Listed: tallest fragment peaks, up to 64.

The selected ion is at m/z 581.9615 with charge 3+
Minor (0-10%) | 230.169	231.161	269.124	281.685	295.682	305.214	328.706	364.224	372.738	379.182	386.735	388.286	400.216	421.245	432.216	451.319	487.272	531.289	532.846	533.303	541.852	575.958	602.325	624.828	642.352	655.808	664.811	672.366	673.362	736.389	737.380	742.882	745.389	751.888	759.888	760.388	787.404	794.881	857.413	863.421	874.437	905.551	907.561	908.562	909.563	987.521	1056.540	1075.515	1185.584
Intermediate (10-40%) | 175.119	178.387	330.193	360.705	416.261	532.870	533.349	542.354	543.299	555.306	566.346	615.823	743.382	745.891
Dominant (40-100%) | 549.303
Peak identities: 175.119 y1 | 416.261 y3 | 531.289 y4 | 602.325 y5 | 673.362 y6 | 787.404 y7 | 874.437 y8 | 987.521 y9 | 231.161 b1(2+) | 295.682 b2(2+) | 379.182 b3(2+) | 664.811 b9(2+) | 857.413 y8-17 | 1056.540 y10-98 | 1185.584 y11-98 | 330.193 b3-98(2+) | 386.735 b4-98(2+) | 487.272 b6-98(2+) | 615.823 b9-98(2+) | 655.808 b9-18(2+) | 672.366 b10-98(2+) | 736.389 b11-98(2+) | 549.303 p-98(3+) | 575.958 p-18(3+) | 305.214 cleaved tag
Sequence: [+304.2071]-RES[+79.9663]LSNAADLQR
Match probability: 99%
Other contenders: n/a
Modified residues: a TMTpro tag on the N-terminus and phosphorylation on S3
Elemental formula: C62[13C]7H120N21[15N]2O27P
Mass error: -0.6 ppm
Intensity explained: 48%
Bond coverage: 10 of 11
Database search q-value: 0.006
From protein: Spectrin alpha chain, erythrocytic 1 (Spta1, P08032)
Precursor neutral mass: 1742.863 Da
Residues whose order the peaks leave open: L10-Q11

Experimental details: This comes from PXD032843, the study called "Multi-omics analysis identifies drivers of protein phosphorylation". The biological material was derived from Mus musculus. Experimental condition: strain: Collaborative Cross strains (mixed in multiplex); material: kidney; treatment: fasted 6 hours; extract: Fe-NTA phosphopeptide enrichment; multiplexed samples: male and female mice of 58 Collaborative Cross strains plus pooled reference. Enzyme used for proteolysis: trypsin. Ion dissociation was performed by HCD.